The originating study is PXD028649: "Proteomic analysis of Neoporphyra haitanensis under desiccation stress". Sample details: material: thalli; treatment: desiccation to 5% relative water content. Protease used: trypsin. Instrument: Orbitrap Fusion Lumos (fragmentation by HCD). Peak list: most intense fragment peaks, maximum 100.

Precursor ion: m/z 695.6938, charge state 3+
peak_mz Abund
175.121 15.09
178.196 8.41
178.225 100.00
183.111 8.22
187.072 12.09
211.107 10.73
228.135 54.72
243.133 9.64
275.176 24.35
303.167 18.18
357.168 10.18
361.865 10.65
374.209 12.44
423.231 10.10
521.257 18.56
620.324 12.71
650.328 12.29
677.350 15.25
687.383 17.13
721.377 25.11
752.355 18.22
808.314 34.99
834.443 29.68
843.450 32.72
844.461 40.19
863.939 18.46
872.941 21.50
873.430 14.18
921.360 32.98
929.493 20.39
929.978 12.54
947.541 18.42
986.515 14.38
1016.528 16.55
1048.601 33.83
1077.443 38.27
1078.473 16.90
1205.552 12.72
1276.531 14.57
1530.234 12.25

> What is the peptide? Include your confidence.
LNIELSDDHTLLTVSGAMR - firm

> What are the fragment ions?
y1 (175.121) | y5 (521.257) | y6 (620.324) | y7 (721.377) | y8 (834.443) | y9 (947.541) | y10 (1048.601) | y16++ (872.941) | y17++ (929.493) | y18++ (986.515) | b2 (228.135) | y16-H2O++ (863.939) | b2-NH3 (211.107)

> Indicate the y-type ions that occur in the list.
y1, y5, y6, y7, y8, y9, y10, y16, y17 and y18.

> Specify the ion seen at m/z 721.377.
At m/z 721.377 the ion is y7, which denotes the last 7 residues (TVSGAMR), charge 1+.

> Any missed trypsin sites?
Missed cleavages: none.